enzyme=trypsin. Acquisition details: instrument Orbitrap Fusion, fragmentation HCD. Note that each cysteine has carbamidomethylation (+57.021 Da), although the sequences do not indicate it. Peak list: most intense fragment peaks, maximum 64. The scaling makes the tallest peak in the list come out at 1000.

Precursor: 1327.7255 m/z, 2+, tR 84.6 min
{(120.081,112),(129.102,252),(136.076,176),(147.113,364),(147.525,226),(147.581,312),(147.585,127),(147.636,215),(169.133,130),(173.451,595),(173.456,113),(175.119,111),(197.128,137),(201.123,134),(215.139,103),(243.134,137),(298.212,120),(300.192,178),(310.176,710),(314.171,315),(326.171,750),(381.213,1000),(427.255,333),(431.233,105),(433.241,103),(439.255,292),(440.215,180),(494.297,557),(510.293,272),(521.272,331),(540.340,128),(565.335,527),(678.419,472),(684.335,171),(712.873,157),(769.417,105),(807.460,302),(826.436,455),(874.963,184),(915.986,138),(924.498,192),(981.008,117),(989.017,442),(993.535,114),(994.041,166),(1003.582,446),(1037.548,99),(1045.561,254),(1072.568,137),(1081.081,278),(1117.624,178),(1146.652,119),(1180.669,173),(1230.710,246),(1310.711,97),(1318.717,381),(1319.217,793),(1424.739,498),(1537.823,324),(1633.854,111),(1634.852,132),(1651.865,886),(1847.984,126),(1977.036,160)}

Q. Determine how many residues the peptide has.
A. Its length is 23 residues.

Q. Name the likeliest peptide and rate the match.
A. ELALIENIQREDLNPVELAIAYK (98%)

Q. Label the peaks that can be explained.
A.
381.213: y(3)
1651.865: b(14)
1319.217: parent-NH3++
326.171: internal-PVE
310.176: y(2)
494.297: y(4)
565.335: y(5)
1424.739: b(12)
678.419: y(6)
826.436: b(14)++
1003.582: y(9)
989.017: b(17)++
1318.717: parent-H2O++
147.113: y(1)
427.255: b(4)
1537.823: b(13)
314.171: b(3)
807.460: y(7)
439.255: internal-PVEL
1081.081: b(19)++
510.293: internal-PVELA
1045.561: b(18)++
129.102: y(1)-H2O
1230.710: y(11)
924.498: b(16)++
874.963: b(15)++
440.215: internal-DLNP
1117.624: y(10)
136.076: immonium Y
1180.669: b(10)
994.041: y(17)++ isotope
1977.036: b(17)
712.873: b(12)++
915.986: b(16)-NH3++
1072.568: b(19)-NH3++
243.134: b(2)
197.128: internal-PV
1634.852: b(14)-NH3
169.133: internal-PV-CO
540.340: b(5)
1847.984: b(16)
298.212: internal-LAL
993.535: y(17)++
1633.854: b(14)-H2O
769.417: b(13)++
215.139: a(2)